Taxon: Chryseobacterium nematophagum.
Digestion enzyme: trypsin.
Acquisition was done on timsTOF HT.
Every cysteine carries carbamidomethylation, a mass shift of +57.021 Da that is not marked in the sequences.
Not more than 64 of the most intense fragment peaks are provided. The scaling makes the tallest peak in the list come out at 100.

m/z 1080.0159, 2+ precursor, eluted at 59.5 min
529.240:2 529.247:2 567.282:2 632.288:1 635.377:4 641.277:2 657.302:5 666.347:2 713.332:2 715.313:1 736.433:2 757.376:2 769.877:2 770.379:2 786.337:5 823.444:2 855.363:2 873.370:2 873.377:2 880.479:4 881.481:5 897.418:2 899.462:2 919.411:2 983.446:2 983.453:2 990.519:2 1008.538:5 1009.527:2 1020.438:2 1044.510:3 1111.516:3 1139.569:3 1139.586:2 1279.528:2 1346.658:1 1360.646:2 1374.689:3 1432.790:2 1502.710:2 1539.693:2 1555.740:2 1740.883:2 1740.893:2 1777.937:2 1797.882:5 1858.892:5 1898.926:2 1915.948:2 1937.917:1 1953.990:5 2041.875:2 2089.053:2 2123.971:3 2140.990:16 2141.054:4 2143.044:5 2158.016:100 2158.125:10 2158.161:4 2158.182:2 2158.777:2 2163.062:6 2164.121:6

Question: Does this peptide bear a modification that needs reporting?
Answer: No, there is none to report.

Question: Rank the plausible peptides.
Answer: WNLDQESFMQGSTFDLLK [99%]

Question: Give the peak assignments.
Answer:
  529.240 b4
  635.377 y5
  657.302 b5
  736.433 y6
  786.337 b6
  823.444 y7
  855.363 b7-H2O
  873.377 b7
  880.479 y8
  990.519 y9-H2O
  1008.538 y9
  1020.438 b8
  1139.569 y10
  1279.528 b10
  1502.710 y13
  1858.892 y16

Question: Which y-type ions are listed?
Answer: y5, y6, y7, y8, y9, y10, y13 and y16.

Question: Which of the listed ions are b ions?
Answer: b4, b5, b6, b7, b8 and b10.

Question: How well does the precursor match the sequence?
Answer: Compared with the calculated m/z (1080.0093), the error amounts to +6.1 ppm.